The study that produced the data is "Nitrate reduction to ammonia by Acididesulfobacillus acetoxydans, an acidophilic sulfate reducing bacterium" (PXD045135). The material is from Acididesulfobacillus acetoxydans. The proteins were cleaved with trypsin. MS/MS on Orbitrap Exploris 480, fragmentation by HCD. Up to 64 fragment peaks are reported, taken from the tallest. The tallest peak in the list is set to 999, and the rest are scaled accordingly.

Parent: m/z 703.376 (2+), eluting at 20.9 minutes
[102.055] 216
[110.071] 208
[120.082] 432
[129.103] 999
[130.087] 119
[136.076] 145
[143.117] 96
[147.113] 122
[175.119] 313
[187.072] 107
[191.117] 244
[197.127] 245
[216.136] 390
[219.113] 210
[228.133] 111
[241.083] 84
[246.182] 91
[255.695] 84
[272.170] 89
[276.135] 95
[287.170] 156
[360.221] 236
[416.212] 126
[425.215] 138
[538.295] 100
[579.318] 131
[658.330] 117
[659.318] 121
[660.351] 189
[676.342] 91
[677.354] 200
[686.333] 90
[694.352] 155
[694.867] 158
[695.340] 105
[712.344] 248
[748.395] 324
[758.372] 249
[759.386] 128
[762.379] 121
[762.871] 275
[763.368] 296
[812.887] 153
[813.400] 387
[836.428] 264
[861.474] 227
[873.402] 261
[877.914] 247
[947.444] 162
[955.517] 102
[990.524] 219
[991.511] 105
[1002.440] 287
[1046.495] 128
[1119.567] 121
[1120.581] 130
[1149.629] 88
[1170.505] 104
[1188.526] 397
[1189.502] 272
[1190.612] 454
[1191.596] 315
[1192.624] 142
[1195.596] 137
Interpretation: SKAEELASMVNVK
Probability correct: 0.99
Other possibilities: -
Formula: C59H104N16O21S
Bond coverage: 10 of 12
Precursor neutral mass: 1404.737 Da
Residues the ladder does not order: S1-K2, S8-M9
Fragment annotation: [(147.113, "y(1)"), (246.182, "y(2)"), (360.221, "y(3)"), (677.354, "y(6)"), (748.395, "y(7)"), (861.474, "y(8)"), (990.524, "y(9)"), (1119.567, "y(10)"), (1190.612, "y(11)"), (216.136, "b(2)"), (287.170, "b(3)"), (416.212, "b(4)"), (658.330, "b(6)"), (947.444, "b(9)"), (129.103, "y(1)-H2O"), (130.087, "y(1)-NH3"), (660.351, "y(6)-NH3"), (712.344, "b(7)-NH3"), (694.352, "parent-H2O²⁺"), (694.867, "parent-NH3²⁺"), (102.055, "E immonium")]